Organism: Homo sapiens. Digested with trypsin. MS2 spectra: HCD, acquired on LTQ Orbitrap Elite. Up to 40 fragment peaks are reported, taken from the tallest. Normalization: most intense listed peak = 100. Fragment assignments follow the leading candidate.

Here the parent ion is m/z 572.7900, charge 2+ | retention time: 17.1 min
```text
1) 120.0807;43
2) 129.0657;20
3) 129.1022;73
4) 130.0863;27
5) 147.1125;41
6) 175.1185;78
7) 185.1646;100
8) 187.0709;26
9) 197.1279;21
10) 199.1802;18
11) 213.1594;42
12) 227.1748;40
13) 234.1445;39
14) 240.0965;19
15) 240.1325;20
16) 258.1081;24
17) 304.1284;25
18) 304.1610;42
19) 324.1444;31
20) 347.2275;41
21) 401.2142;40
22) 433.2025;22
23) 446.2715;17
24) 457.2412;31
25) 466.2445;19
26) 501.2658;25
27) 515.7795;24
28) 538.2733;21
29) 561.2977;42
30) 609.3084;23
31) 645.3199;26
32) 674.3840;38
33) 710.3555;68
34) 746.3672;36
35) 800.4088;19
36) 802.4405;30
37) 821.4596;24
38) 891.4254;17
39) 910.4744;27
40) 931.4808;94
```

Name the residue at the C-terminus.
Arginine, written R.

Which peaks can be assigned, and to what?
175.1185 [y1 +R] | 304.1610 [y2 +E] | 401.2142 [y3 +P] | 538.2733 [y4 +H] | 609.3084 [y5 +A] | 710.3555 [y6 +T] | 910.4744 [y8 +SI] | 304.1284 [b3-H2O] | 120.0807 [imm F]

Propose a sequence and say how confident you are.
  FSSITAHPER (near certain)

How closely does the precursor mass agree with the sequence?
That is an error of -1.6 ppm, since the calculated m/z is 572.7909.

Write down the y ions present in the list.
y1, y2, y3, y4, y5, y6 and y8.

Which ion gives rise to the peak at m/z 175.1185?
The peak at m/z 175.1185 comes from y1, that is, the last residue (R), charge 1+.